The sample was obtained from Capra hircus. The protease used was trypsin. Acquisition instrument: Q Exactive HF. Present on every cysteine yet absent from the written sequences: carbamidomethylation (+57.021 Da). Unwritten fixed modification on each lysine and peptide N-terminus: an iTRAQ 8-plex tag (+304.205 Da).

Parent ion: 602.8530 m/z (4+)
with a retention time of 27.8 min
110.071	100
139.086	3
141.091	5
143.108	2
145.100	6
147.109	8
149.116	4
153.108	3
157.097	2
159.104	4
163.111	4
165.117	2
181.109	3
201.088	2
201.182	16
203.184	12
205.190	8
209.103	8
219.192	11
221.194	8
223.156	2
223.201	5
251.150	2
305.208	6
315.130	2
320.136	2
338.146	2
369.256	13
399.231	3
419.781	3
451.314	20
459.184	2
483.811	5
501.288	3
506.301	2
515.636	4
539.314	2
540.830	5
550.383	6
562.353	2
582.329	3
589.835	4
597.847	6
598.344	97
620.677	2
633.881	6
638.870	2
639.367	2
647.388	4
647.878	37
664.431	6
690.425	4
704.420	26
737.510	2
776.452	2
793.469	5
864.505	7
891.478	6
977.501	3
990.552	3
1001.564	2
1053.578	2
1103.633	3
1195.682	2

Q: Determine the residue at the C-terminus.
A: That is lysine (K).

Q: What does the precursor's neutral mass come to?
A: It comes to 2407.383 Da, via (m/z − 1.00728) × 4.

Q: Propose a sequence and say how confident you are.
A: KTQNDVLHAENVK
Probability correct: 0.99
Next best: none

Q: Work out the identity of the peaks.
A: y1 +K 451.314; y2 +V 550.383; y3 +N 664.431; y4 +E 793.469; y5 +A 864.505; y6 +H 1001.564; y6++ 501.288; b1 +K 737.510; b1++ 369.256; b2++ +T 419.781; b3++ +Q 483.811; b4++ +N 540.830; b5 +D 1195.682; b5++ 598.344; b6++ +V 647.878; b7++ +L 704.420; b8+++ +H 515.636; b9+++ +A 539.314; b10+++ +E 582.329; b5-NH3++ 589.835; b6-H2O++ 638.870; b6-NH3++ 639.367; internal-HA-CO 181.109; internal-AE 201.088; internal-HA 209.103; internal-LH-CO 223.156; internal-LH 251.150; internal-AEN 315.130; internal-HAE-H2O 320.136; internal-HAE 338.146; internal-TQND 459.184; Imm-H 110.071

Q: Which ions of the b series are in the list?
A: b1, b2, b3, b4, b5, b6, b7, b8, b9 and b10.

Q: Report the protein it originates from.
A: Radixin (RDX, A0A452FA94), residues 542 to 554.

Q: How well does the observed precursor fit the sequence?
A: The error is -5.1 ppm relative to the theoretical m/z of 602.8561.

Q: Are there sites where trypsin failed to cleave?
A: Uncut after K1; total 1.